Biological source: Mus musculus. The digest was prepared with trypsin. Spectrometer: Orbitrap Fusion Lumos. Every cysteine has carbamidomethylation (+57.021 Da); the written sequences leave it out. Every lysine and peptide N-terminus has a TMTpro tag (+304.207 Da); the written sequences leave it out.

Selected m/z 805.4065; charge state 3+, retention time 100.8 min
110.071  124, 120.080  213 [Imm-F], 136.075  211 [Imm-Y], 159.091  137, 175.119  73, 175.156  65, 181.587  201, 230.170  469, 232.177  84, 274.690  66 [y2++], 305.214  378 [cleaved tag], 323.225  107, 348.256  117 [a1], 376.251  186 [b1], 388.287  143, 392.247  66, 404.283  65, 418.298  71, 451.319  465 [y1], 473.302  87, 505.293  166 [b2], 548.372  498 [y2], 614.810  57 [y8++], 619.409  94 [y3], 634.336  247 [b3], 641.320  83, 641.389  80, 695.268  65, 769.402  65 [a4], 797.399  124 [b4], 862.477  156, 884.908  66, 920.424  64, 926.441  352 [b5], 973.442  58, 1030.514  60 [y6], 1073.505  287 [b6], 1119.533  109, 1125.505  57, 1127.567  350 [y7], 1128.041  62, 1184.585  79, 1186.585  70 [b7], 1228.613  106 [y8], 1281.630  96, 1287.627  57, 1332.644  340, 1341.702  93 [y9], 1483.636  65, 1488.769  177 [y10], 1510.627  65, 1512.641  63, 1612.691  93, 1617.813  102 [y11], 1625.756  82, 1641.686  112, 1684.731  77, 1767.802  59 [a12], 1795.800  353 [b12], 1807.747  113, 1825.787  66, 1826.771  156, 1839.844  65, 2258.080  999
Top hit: AEEYEFLTPMEEAPK plus a sodium ion in place of a proton (+21.982 Da), site not determined
Match probability: 0.90
Alternative assignments: none found
Organism: Mus musculus